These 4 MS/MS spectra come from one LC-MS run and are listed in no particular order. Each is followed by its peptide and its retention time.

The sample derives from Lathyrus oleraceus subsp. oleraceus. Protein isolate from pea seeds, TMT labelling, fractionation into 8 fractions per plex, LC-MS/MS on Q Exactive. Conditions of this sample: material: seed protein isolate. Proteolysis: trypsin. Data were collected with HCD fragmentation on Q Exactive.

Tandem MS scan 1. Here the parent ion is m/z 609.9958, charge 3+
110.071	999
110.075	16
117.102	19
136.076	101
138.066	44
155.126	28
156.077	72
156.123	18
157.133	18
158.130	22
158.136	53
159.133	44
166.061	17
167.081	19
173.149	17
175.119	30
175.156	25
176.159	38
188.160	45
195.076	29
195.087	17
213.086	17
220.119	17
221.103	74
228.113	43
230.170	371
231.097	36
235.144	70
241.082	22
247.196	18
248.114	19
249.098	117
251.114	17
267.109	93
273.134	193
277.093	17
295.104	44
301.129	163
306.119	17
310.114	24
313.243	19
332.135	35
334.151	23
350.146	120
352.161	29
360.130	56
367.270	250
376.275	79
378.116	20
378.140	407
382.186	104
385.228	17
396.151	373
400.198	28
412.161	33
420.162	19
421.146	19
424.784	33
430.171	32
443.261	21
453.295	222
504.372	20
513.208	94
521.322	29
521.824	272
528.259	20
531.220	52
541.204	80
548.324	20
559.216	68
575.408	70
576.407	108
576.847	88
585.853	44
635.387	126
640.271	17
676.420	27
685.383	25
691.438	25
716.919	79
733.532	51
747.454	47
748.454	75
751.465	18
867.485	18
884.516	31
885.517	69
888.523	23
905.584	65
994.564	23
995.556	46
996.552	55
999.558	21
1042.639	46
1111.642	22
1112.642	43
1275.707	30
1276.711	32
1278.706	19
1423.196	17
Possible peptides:
#1 EEHYVQHGDK(+229.16)K(+229.16): firm, 99%
Explained peaks: 110.071 imm H; 136.076 imm Y; 195.087 HG internal; 230.170 intact tag; 231.097 a2; 241.082 b2-H2O; 249.098 EH-H2O internal; 267.109 EH internal; 273.134 HY-CO internal; 301.129 HY internal; 310.114 HGD internal; 367.270 y2++; 376.275 y1; 378.140 b3-H2O; 396.151 b3; 400.198 HYV internal; 412.161 EHY-H2O internal; 424.784 y3++; 430.171 EHY internal; 453.295 y4++; 521.824 y5++; 528.259 HYVQ internal; 531.220 a4; 541.204 b4-H2O; 559.216 b4; 576.847 y6-H2O++; 585.853 y6++; 635.387 y7++; 640.271 b5-H2O; 716.919 y8++; 733.532 y2; 905.584 y4; 1042.639 y5
Recorded at 4.9 min

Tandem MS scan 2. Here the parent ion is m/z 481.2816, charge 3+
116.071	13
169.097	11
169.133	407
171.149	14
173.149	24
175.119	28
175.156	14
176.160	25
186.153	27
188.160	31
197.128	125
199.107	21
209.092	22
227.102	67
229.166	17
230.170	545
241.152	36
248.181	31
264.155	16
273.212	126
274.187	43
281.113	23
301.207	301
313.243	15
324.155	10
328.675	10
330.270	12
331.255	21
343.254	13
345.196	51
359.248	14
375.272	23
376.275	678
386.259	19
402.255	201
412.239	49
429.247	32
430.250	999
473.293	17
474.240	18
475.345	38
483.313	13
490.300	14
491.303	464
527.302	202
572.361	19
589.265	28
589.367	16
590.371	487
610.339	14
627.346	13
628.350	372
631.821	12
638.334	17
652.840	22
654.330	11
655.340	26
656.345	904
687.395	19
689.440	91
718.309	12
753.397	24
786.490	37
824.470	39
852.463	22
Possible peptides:
#1 (+229.16)-AEPEPVVDK(+229.16): firm, 99%
Explained peaks: 169.133 PV-CO internal; 197.128 PV internal; 199.107 EP-CO internal; 209.092 EP-H2O internal; 227.102 EP internal; 230.170 intact tag; 273.212 a1; 301.207 b1; 324.155 PEP internal; 359.248 y1-NH3; 376.275 y1; 402.255 a2; 412.239 b2-H2O; 430.250 b2; 473.293 y2-H2O; 491.303 y2; 527.302 b3; 572.361 y3-H2O; 590.371 y3; 628.350 a4; 638.334 b4-H2O; 656.345 b4; 689.440 y4; 753.397 b5; 786.490 y5; 824.470 a6; 852.463 b6
Recorded at 40.4 min

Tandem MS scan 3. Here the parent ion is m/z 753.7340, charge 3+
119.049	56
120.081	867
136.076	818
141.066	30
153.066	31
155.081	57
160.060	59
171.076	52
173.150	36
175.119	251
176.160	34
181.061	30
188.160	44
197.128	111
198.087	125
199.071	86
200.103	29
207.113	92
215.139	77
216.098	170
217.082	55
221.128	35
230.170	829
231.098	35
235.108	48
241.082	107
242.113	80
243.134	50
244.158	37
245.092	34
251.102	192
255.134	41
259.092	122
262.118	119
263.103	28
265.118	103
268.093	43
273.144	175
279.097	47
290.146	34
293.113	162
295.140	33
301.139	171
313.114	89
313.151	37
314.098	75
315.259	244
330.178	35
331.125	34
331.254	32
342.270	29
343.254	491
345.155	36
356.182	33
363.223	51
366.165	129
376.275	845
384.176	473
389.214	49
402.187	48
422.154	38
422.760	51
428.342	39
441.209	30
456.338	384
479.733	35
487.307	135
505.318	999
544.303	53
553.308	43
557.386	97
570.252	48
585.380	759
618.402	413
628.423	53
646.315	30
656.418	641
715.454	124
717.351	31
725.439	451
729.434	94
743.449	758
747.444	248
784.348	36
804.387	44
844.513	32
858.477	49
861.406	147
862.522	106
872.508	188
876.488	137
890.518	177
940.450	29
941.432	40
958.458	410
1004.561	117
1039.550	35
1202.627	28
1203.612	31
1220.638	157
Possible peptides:
#1 (+229.16)-ILEASFNTDYEEIEK(+229.16): firm, 99%
Explained peaks: 120.081 imm F; 136.076 imm Y; 198.087 NT-H2O internal; 199.071 TD-H2O internal; 207.113 SF-CO internal; 215.139 LE-CO internal; 216.098 NT internal; 217.082 TD internal; 230.170 intact tag; 231.098 EE-CO internal; 235.108 SF internal; 241.082 EE-H2O internal; 243.134 LE internal; 244.158 y2-H2O++; 251.102 DY-CO internal; 259.092 EE internal; 262.118 FN internal; 265.118 YE-CO internal; 279.097 DY internal; 293.113 YE internal; 313.114 NTD-H2O internal; 315.259 a1; 331.125 NTD internal; 343.254 b1; 376.275 y1; 422.154 YEE internal; 428.342 a2; 456.338 b2; 487.307 y2-H2O; 505.318 y2; 557.386 a3; 585.380 b3; 618.402 y3; 628.423 a4; 656.418 b4; 715.454 a5; 725.439 b5-H2O; 729.434 y4-H2O; 743.449 b5; 747.444 y4; 858.477 y5-H2O; 862.522 a6; 872.508 b6-H2O; 876.488 y5; 890.518 b6; 1004.561 b7; 1039.550 y6; 1202.627 b9-H2O; 1203.612 b9-NH3; 1220.638 b9
Recorded at 70.6 min

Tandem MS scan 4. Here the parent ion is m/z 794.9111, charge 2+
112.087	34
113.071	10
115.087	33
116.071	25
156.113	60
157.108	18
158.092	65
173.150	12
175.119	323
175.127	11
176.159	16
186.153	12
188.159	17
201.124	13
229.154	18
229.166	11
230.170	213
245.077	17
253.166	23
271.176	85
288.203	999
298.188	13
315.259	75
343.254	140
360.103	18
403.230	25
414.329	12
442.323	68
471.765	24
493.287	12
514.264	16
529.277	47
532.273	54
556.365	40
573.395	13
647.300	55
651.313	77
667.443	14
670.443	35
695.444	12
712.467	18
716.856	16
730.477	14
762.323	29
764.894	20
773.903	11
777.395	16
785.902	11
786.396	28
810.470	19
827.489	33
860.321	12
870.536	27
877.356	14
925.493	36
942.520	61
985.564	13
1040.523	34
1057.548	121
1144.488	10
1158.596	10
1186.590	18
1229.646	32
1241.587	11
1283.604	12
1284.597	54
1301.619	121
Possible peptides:
#1 (+229.16)-LVNRDDDEDLR: firm, 99%
Explained peaks: 112.087 imm R-NH3; 157.108 y1-H2O; 158.092 y1-NH3; 175.119 y1; 230.170 intact tag; 245.077 DE internal; 271.176 y2-NH3; 288.203 y2; 315.259 a1; 343.254 b1; 360.103 DDE internal; 403.230 y3; 414.329 a2; 442.323 b2; 471.765 b6++; 514.264 y4-H2O; 529.277 b7++; 532.273 y4; 556.365 b3; 647.300 y5; 651.313 b9++; 695.444 b4-NH3; 712.467 b4; 762.323 y6; 785.902 p-H2O++; 786.396 p-NH3++; 810.470 b5-NH3; 827.489 b5; 860.321 y7-NH3; 877.356 y7; 925.493 b6-NH3; 942.520 b6; 1040.523 b7-NH3; 1057.548 b7; 1158.596 a8; 1186.590 b8; 1283.604 b9-H2O; 1284.597 b9-NH3; 1301.619 b9
Recorded at 32.1 min